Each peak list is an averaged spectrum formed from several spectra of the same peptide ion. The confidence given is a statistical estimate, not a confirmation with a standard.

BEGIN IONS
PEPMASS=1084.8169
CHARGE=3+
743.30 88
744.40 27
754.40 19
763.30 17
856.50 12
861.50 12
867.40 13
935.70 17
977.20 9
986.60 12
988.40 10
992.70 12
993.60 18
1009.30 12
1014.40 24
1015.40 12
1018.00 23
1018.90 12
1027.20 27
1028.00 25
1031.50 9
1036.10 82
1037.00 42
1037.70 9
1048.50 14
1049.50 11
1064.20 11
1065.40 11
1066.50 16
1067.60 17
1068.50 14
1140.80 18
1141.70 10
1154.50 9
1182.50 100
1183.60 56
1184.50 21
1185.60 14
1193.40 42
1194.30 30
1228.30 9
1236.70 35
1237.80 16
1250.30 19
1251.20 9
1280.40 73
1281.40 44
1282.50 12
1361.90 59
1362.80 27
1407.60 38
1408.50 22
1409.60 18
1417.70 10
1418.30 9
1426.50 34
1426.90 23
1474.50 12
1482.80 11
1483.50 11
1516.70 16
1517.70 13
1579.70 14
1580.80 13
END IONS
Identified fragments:
| m/z | ion |
|---|---|
| 754.40 | y7 |
| 867.40 | y8 +I |
| 1014.40 | y9 +F |
| 1182.50 | y11 +PA |
| 935.70 | y17++ |
| 1236.70 | y23++ |
| 1280.40 | y24++ +S |
| 1361.90 | y25++ +Y |
| 1426.50 | y26++ +E |
| 1482.80 | y27++ +L |
| 986.60 | b18++ |
| 1036.10 | b19++ +V |
| 1193.40 | b22++ or y22++ |
| 1250.30 | b23++ or b12-H2O |
| 1015.40 | y9 isotope |
| 1183.60 | y11 isotope |
Best hit: AGC[Carbamidomethyl]LEYSSSQGQDC[Carbamidomethyl]GHSFVPAFITSSAFNK
Match probability: 0.90
Also possible: none
Modified residues: carbamidomethylation on C3 and carbamidomethylation on C14; Elemental formula: C140H206N38O48S2; Intensity explained: 41%; Stretches of unproven order: A1-C3, S8-D13, C14-F18, P20-A21, T24-K30

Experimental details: Organism: Rattus norvegicus. Fragment ions were generated by CID. Fragment tolerance: 0.5 m/z.